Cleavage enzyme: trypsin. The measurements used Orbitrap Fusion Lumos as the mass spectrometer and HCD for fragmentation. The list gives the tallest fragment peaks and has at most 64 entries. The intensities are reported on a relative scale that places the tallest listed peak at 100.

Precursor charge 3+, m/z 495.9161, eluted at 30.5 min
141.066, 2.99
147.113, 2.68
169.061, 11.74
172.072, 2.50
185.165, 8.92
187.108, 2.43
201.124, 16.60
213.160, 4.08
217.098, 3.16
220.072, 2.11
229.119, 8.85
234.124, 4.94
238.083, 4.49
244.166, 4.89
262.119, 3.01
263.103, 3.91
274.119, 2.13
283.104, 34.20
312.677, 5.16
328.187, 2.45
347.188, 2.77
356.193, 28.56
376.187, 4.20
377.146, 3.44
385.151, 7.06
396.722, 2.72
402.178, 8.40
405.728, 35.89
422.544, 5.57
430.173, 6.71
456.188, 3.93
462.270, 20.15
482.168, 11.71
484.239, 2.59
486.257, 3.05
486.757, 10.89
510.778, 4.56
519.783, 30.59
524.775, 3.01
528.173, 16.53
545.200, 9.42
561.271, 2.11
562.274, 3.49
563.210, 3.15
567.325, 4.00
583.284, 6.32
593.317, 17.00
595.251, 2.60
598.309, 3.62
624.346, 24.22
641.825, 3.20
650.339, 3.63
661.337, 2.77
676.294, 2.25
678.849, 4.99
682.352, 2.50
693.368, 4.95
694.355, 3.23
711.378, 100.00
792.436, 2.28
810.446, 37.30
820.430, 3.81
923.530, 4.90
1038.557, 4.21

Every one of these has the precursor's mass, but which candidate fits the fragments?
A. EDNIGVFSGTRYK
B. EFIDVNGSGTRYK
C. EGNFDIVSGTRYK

EGNFDIVSGTRYK, choice C. Tally of matched b and y ions: 7 for A, 7 for B and 17 for C.

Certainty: secure, 99%
Assignments: 147.113 = y1; 169.061 = b2-H2O; 172.072 = internal GN; 185.165 = internal IV-CO; 187.108 = internal VS; 201.124 = internal DI-CO; 213.160 = internal IV; 229.119 = internal DI; 234.124 = internal NF-CO; 262.119 = internal NF; 263.103 = internal FD; 283.104 = b3-H2O; 312.677 = y5^2; 328.187 = internal DIV; 347.188 = y6-H2O^2; 356.193 = y6^2; 376.187 = internal FDI; 377.146 = internal NFD; 396.722 = y7-H2O^2; 405.728 = y7^2; 430.173 = b4-H2O; 462.270 = y8^2; 510.778 = y9-H2O^2; 519.783 = y9^2; 545.200 = b5-H2O; 563.210 = b5; 567.325 = y4; 593.317 = y10^2; 624.346 = y5; 641.825 = y11-NH3^2; 650.339 = y11^2; 676.294 = b6; 678.849 = y12^2; 693.368 = y6-H2O; 694.355 = y6-NH3; 711.378 = y6; 792.436 = y7-H2O; 810.446 = y7; 923.530 = y8; 1038.557 = y9